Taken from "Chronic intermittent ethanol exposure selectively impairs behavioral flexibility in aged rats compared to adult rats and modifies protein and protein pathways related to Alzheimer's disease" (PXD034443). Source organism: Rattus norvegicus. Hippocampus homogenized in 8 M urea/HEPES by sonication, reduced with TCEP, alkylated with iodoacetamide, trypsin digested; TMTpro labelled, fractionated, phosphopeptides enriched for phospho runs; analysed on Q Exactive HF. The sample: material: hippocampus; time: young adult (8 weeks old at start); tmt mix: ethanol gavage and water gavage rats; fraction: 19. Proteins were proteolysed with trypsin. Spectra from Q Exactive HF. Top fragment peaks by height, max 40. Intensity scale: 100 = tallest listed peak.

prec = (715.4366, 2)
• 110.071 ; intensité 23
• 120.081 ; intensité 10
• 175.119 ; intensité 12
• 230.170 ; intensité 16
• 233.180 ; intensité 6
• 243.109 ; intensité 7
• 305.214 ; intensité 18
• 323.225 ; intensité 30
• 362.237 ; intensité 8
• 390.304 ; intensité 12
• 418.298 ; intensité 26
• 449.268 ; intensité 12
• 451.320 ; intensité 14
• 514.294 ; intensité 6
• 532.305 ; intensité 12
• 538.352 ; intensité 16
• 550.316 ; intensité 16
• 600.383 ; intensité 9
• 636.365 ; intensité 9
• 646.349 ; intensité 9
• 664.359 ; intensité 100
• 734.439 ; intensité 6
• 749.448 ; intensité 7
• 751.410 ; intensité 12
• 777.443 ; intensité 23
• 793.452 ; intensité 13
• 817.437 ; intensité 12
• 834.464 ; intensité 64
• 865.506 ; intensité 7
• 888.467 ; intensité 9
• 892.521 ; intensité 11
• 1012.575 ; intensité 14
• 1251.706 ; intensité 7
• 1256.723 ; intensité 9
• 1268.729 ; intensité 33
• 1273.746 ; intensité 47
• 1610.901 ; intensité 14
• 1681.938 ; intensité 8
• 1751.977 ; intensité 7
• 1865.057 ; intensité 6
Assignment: [TMTpro]-IFNNVSK[TMTpro]
P(correct): 0.99
PTMs: a TMTpro tag on the N-terminus and a TMTpro tag on K7
Calculated mass: 1428.8586 Da
Backbone bonds with an ion: 5 of 6
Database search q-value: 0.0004
Neutral mass: 1428.859 Da
Stretches of unproven order: none
Identified fragments:
- y1, 451.320
- y2, 538.352
- y5, 865.506
- y6, 1012.575
- b1, 418.298
- b4, 793.452
- b5, 892.521
- y4-NH3, 734.439
- a1, 390.304
- imm(F), 120.081
- cleaved tag, 305.214